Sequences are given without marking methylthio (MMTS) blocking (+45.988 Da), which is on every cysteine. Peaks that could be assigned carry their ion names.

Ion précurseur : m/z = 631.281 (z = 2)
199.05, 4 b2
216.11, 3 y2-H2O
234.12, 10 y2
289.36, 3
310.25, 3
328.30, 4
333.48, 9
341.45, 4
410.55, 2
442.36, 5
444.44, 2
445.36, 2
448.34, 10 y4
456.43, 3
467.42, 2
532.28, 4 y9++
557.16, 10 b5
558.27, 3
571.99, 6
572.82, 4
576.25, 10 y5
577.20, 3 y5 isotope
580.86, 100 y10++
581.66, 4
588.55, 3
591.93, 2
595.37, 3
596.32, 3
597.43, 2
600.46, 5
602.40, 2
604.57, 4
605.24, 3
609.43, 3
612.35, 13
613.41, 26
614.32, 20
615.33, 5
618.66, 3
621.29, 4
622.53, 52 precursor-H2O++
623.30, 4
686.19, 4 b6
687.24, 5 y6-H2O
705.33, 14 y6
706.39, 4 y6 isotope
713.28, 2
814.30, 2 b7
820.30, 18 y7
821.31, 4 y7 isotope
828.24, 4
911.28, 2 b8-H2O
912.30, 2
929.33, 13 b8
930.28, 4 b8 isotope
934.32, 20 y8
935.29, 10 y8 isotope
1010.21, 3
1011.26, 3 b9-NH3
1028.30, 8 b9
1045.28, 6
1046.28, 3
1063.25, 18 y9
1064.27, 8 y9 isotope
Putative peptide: TPENDEQDVSK (near certain)
PTMs: none
Theoretical neutral mass: 1260.5470 Da
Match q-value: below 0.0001
Protein: RNA helicase (BEMITA_LOCUS11862, A0A9P0AFK0)
Protein positions: 431-441
Organism: Bemisia tabaci
Stretches of unproven order: S10-K11

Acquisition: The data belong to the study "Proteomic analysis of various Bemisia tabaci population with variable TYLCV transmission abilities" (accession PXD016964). The biological source of the sample is Bemisia tabaci. Recorded for this sample: material: whole adult insects; medium: cotton seedlings. Enzyme used for proteolysis: trypsin. For these measurements the instrument was LTQ Orbitrap Velos. Low-resolution MS/MS; allow 0.5 m/z on fragment masses.